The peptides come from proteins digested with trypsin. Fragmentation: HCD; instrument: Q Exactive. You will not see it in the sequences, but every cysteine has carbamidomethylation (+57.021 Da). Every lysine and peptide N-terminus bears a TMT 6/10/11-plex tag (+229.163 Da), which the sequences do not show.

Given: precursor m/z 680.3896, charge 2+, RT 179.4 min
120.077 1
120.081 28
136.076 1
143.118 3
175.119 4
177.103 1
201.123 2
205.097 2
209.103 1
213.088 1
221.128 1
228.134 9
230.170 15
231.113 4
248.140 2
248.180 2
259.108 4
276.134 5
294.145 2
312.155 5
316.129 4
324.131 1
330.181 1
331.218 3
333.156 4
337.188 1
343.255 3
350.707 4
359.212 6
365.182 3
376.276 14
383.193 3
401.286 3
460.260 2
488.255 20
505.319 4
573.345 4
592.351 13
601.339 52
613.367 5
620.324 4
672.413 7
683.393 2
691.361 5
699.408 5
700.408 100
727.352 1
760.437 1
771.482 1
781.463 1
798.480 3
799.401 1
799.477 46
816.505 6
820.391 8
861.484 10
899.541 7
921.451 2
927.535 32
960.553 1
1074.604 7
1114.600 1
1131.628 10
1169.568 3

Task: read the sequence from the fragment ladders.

The precursor ion at m/z 680.3896 carries charge 2+, so its neutral mass is 1358.765 Da.

b series, reading in from the N-terminus, initial value a proton (1.007):
b1 359.212: +358.205 = E with the terminal +229.16
b2 488.255: +129.043 = E
b3 601.339: +113.084 = L/I
b4 700.408: +99.069 = V
b5 799.477: +99.069 = V
b6 927.535: +128.058 = Q
b7 1074.604: +147.069 = F
b8 1131.628: +57.024 = G
Difference between MH+ less water and the last b ion: 210.13 = a gap that fits L/I + P (order open)

These singly charged ions give only part of the sequence: EELVVQFG[gap 210.13]. L = Leu or Ile.

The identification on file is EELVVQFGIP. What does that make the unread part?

- IP: calculated 210.137, observed 210.13
Whole peptide: calculated 1358.765 Da, measured 1358.765.

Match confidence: confident
Assignments: {"imm. F": 120.081, "FG-CO internal": 177.103, "FG internal": 205.097, "VQ internal": 228.134, "whole tag": 230.170, "QF-CO internal": 248.140, "QF internal": 276.134, "a_1": 331.218, "QFG internal": 333.156, "b_1": 359.212, "a_2": 460.260, "b_2": 488.255, "a_3": 573.345, "b_3": 601.339, "a_4": 672.413, "b_4": 700.408, "a_5": 771.482, "b_5-H2O": 781.463, "b_5": 799.477, "a_6": 899.541, "b_6": 927.535, "b_7": 1074.604, "b_8-NH3": 1114.600, "b_8": 1131.628}